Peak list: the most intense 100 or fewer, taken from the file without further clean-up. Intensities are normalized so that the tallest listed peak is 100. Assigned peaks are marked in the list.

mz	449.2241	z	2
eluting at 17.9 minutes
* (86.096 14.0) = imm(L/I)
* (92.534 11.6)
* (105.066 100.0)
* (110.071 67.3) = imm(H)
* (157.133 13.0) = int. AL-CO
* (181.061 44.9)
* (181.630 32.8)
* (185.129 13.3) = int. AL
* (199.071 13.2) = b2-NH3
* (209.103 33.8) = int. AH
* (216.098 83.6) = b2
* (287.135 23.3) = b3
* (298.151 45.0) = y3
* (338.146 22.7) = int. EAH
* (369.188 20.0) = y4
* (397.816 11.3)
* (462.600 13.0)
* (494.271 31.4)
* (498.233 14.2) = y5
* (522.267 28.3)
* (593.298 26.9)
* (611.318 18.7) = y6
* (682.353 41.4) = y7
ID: SQALEAHAA
Est. probability: 0.99
Modified residues: none
Intensity explained: 59%
Bonds covered: 5 of 8
Precursor neutral mass: 896.434 Da
Specificity: one end was not made by the enzyme
Order not shown by the fragments: S1-Q2, H7-A9

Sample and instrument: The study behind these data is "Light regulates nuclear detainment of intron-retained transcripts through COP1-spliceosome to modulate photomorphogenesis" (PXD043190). Material from Arabidopsis thaliana was analysed. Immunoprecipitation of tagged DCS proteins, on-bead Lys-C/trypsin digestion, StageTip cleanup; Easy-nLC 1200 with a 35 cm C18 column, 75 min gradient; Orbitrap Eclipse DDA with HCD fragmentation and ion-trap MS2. Sample conditions: genotype: DCS1 overexpression (YFP tag); treatment: immunoprecipitation bait DCS1 (YFP tag). The digesting enzyme was trypsin. Frag. method: HCD.